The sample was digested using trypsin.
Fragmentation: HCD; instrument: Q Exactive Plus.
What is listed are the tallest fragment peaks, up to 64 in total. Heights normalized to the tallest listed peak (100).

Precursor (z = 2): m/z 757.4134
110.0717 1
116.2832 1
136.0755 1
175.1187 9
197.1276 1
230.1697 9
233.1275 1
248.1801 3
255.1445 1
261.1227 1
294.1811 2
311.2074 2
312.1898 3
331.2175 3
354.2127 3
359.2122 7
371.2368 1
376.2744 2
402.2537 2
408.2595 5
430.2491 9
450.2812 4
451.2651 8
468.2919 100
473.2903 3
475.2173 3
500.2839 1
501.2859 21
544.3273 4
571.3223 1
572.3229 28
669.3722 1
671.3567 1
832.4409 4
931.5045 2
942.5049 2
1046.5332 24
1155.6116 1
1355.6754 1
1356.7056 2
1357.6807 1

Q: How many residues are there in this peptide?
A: The peptide is 12 residues long.

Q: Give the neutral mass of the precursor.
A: That works out to 1512.812 Da: (m/z − 1.00728) × 2.

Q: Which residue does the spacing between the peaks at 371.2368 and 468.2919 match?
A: Gap of 97.0551 observed, consistent with residue mass 97.0528 for proline (P).

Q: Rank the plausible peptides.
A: (tmt)-EAAAPYVDPPVR (confidence 0.99)

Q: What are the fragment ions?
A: 468.2919 y4; 572.3229 b4; 1046.5332 b8; 501.2859 b3; 430.2491 b2; 175.1187 y1; 230.1697 whole tag; 451.2651 y4-NH3; 359.2122 b1; 450.2812 y4-H2O; 544.3273 a4; 832.4409 b6; 331.2175 a1; 475.2173 internal PYVD; 473.2903 a3; 354.2127 y3-NH3; 402.2537 a2; 942.5049 y8; 931.5045 b7; 294.1811 internal PPV; 371.2368 y3; 197.1276 internal PV; 136.0755 Y immonium; 261.1227 internal PY; 233.1275 internal PY-CO; 1155.6116 y11; 669.3722 b5

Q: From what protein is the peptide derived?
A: exodeoxyribonuclease III (chApex1, B3Y932), residues 23 to 34 (not unique: other genes encoding it, 1).